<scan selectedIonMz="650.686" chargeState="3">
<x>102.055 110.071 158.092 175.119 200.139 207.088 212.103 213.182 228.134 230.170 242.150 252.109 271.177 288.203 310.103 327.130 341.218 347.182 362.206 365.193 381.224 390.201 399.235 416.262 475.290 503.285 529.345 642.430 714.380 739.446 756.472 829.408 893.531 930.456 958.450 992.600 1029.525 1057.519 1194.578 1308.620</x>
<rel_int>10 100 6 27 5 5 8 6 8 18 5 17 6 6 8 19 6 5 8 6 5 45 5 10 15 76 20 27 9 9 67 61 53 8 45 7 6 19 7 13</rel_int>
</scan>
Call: [TMT6plex]-C[Carbamidomethyl]LPNDEVHNLIQLR (99%)
Cleavages seen: 12 of 13 | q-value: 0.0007 | Protein: Phospholipase D1 (PLD1, Q13393) | Taxon: Homo sapiens | Measured neutral mass: 1949.036 Da
Fragment matches: 102.055 imm. E, 110.071 imm. H, 158.092 y1-NH3, 175.119 y1, 200.139 int NL-CO, 212.103 int PN, 228.134 int NL, 230.170 cleaved tag, 242.150 int IQ, 252.109 int HN, 271.177 y2-NH3, 288.203 y2, 327.130 int PND, 341.218 int NLI, 362.206 a1, 365.193 int HNL, 390.201 b1, 399.235 y3-NH3, 416.262 y3, 475.290 a2, 503.285 b2, 529.345 y4, 642.430 y5, 714.380 b4, 739.446 y6-NH3, 756.472 y6, 829.408 b5, 893.531 y7, 930.456 a6, 958.450 b6, 992.600 y8, 1029.525 a7, 1057.519 b7, 1194.578 b8, 1308.620 b9

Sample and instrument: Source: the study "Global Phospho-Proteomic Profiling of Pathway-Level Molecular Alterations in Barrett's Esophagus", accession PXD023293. The sample under study is from Homo sapiens. Sample details: material: esophageal biopsy; multiplexed: Barrett's esophagus, paired adjacent normal and non-Barrett's control biopsies. Proteins were proteolysed with trypsin. MS used: Q Exactive HF-X. Fragment m/z values are singly charged equivalents where a charge could be assigned, and as recorded otherwise.